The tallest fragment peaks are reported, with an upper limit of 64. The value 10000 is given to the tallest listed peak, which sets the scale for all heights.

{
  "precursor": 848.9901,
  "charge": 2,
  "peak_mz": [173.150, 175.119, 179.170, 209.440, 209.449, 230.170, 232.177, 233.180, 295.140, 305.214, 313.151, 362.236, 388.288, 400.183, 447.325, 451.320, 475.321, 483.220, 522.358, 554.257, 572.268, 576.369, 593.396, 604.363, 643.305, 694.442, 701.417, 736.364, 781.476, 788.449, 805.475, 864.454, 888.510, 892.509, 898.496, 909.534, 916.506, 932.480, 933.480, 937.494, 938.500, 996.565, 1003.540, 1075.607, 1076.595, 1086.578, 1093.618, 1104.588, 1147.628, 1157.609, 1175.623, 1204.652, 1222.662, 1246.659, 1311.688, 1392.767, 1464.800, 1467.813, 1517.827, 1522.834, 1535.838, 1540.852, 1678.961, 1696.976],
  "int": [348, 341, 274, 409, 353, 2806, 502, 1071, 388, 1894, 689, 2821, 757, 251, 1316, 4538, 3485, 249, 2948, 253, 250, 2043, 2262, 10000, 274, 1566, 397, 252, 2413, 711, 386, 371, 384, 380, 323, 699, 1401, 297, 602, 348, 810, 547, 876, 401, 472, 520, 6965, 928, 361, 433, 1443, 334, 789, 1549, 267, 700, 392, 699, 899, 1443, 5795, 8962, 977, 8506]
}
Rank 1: [TMTpro]-GLEPSQSTAAK[TMTpro] - confident
PTMs: a TMTpro tag on the N-terminus and a TMTpro tag on K11
Calculated monoisotopic mass: 1695.9652 Da
Matched intensity: 68%
Source protein: ATP-dependent RNA helicase DDX24 (DDX24, Q9GZR7)
Position in protein: 162-172
Neutral mass: 1695.966 Da
Assignments: 451.320: y1; 522.358: y2; 593.396: y3; 694.442: y4; 781.476: y5; 909.534: y6; 996.565: y7; 1093.618: y8; 1222.662: y9; 362.236: b1; 475.321: b2; 604.363: b3; 701.417: b4; 788.449: b5; 916.506: b6; 1003.540: b7; 1104.588: b8; 1175.623: b9; 1246.659: b10; 892.509: y6-NH3; 1075.607: y8-H2O; 1076.595: y8-NH3; 1204.652: y9-H2O; 898.496: b6-H2O; 1086.578: b8-H2O; 1157.609: b9-H2O; 447.325: a2; 576.369: a3; 888.510: a6; 1147.628: a9; 1696.976: precursor; 295.140: int. PSQ-H2O; 313.151: int. PSQ; 400.183: int. PSQS; 572.268: int. PSQSTA; 305.214: intact tag

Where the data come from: Material from Homo sapiens was analysed. The enzyme used for digestion was trypsin. The mass spectrometer was Q Exactive HF-X. Note that fragments of known charge are reported as if singly charged.